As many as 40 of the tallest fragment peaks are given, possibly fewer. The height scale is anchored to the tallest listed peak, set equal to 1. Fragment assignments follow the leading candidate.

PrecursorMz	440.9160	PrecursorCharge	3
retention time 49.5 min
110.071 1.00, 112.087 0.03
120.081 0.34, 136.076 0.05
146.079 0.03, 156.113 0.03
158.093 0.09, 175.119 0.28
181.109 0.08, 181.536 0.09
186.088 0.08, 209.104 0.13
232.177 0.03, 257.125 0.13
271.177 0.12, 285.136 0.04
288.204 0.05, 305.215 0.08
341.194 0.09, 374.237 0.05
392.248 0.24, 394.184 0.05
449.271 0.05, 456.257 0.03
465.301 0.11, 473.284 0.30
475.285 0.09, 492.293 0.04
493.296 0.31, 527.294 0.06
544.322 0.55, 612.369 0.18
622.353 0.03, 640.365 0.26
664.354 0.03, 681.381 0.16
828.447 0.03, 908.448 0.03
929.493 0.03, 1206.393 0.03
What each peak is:
175.119  y1 +R
288.204  y2 +L
473.284  y4 +GQ
544.322  y5 +A
681.381  y6 +H
341.194  y6^2
828.447  y7 +F
929.493  y8 +T
392.248  b1 +[+304.2071]-S
493.296  b2 +T
640.365  b3 +F
158.093  y1-NH3
271.177  y2-NH3
456.257  y4-NH3
527.294  y5-NH3
664.354  y6-NH3
475.285  b2-H2O
622.353  b3-H2O
465.301  a2
612.369  a3
181.109  internal HA-CO
186.088  internal GQ
209.104  internal HA
257.125  internal AGQ
285.136  internal FH
394.184  internal HAGQ
110.071  immonium H
112.087  immonium R-NH3
120.081  immonium F
305.215  cleaved tag
Ranking:
1) [+304.2071]-STFHAGQLR - 99%
Formula: C52[13C]7H94N16[15N]2O16 | Calculated monoisotopic mass: 1319.7271 Da | Precursor mass error: -0.7 ppm | From protein: Serine/threonine-protein kinase MARK2 (Mark2, Q05512) | Residues: 592-600 | Precursor neutral mass: 1319.726 Da

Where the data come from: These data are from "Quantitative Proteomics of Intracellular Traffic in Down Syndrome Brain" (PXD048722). The sample originates from Mus musculus. Conditions of this sample: strain: Ts65Dn x B6C3F1 offspring; material: cerebral cortex synaptic fraction; extract: Triton-insoluble synaptic fraction. Proteins were proteolysed with trypsin. Instrument used: Orbitrap Fusion.